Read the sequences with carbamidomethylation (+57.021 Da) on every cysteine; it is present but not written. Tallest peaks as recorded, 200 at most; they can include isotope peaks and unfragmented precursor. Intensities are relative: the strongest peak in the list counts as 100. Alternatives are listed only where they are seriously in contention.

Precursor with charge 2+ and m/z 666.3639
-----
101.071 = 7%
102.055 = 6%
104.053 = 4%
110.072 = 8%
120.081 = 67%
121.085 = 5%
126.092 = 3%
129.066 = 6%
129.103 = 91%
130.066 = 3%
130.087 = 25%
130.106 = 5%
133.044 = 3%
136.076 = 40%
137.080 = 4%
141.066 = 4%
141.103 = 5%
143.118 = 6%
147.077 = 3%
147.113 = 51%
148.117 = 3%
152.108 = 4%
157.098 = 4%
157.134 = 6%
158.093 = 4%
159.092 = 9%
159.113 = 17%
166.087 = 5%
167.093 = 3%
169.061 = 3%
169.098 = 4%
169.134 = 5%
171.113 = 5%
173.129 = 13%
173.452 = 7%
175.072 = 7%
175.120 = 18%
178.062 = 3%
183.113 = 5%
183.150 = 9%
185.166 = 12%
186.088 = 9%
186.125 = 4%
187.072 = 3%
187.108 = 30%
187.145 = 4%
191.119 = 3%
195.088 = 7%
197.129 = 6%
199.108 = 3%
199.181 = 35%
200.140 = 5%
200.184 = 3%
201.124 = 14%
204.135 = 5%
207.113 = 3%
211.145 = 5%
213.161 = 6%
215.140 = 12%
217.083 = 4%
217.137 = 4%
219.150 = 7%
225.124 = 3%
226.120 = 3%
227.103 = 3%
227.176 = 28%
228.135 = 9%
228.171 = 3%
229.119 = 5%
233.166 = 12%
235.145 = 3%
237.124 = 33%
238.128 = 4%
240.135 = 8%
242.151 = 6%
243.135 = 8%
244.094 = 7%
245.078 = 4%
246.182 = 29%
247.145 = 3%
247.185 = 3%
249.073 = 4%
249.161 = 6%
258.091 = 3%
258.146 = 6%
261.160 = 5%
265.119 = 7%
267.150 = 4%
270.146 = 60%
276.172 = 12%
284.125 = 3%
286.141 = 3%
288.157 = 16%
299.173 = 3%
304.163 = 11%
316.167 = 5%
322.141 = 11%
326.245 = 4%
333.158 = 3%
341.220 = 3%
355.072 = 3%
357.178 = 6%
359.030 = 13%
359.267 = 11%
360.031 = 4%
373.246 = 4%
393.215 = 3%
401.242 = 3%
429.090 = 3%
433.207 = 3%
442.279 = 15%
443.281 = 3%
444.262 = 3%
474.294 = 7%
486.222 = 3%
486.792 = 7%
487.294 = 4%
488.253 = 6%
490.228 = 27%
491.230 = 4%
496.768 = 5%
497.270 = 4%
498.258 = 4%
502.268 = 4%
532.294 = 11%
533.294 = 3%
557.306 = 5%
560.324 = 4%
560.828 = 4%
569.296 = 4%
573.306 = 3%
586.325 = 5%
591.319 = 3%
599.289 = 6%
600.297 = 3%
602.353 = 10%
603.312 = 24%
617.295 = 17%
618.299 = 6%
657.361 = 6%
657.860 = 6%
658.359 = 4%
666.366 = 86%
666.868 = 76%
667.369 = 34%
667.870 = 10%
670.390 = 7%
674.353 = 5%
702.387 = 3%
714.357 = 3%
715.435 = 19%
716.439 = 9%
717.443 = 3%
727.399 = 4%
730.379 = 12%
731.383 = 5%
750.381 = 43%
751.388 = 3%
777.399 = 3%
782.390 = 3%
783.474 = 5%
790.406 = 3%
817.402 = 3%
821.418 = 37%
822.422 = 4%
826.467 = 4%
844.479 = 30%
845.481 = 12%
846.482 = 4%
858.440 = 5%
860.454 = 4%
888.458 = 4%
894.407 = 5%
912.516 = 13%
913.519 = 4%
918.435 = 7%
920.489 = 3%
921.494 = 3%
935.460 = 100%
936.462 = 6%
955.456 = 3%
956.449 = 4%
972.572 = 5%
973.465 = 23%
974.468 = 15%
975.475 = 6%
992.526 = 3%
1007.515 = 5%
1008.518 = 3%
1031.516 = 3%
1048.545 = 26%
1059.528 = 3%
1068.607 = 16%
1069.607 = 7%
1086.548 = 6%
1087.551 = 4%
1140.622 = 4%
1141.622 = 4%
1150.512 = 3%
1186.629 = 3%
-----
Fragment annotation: imm Q at 101.07, imm E at 102.06, imm F at 120.08, imm F 13C at 121.09, y1-H2O at 129.10, y1-NH3 at 130.09, y1-H2O 13C at 130.11, y1 at 147.11, y1 13C at 148.12, y2-H2O at 228.17, y2 at 246.18, y2 13C at 247.19, b6-NH3²⁺ at 357.18, y3 at 359.27, y4 at 474.29, int ELQD at 486.22, y8²⁺ at 486.79, y8²⁺ 13C at 487.29, b4 at 488.25, y9²⁺ at 560.32, y9²⁺ 13C at 560.83, b5-H2O at 599.29, b5-H2O 13C at 600.30, y5 at 602.35, b5 at 617.30, b5 13C at 618.30, prec-H2O²⁺ at 657.36, prec-H2O²⁺ 13C at 657.86, prec-H2O²⁺ 13C2 at 658.36, prec²⁺ at 666.37, prec²⁺ 13C at 666.87, prec²⁺ 13C2 at 667.37, prec²⁺ 13C3 at 667.87, a6 at 702.39, y6 at 715.44, y6 13C at 716.44, y6 13C2 at 717.44, b6 at 730.38, b6 13C at 731.38, y7-H2O at 826.47, y7 at 844.48, y7 13C at 845.48, y7 13C2 at 846.48, b7 at 858.44, b8-H2O at 955.46, y8 at 972.57, b8 at 973.47, b8 13C at 974.47, b8 13C2 at 975.48, b9 at 1086.55, b9 13C at 1087.55
Match: [Gln->pyro-Glu]-QTFKELQDIVK - 0.99
Molecular formula: C61H98N14O19
Monoisotopic mass: 1330.7133 Da
Precursor error: -0.0 ppm
Share of listed intensity explained: 39%
Bonds covered: 9 of 10
Neutral mass: 1330.713 Da
Stretches of unproven order: Q1-T2
Probably mixed in: TYGVELLDGPLR, 2+, precursor 666.86. Ions: y1 at 175.12, b2 at 265.12, b3 at 322.14, y4 at 442.28, y5 at 557.31, y6 at 670.39, y7 at 783.47, y8 at 912.52, y10 at 1068.61

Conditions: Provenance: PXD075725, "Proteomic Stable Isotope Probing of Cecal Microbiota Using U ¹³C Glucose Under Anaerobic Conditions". Sample conditions: organism: mouse cecal microbiota; treatment: 100% U-13C glucose labelling; medium: deoxygenated M9 medium with 0.3 g/L sodium thioglycolate; setting: anaerobic incubation. Peptides were generated by digestion with trypsin. Instrument = Orbitrap Fusion Lumos; fragmentation = HCD.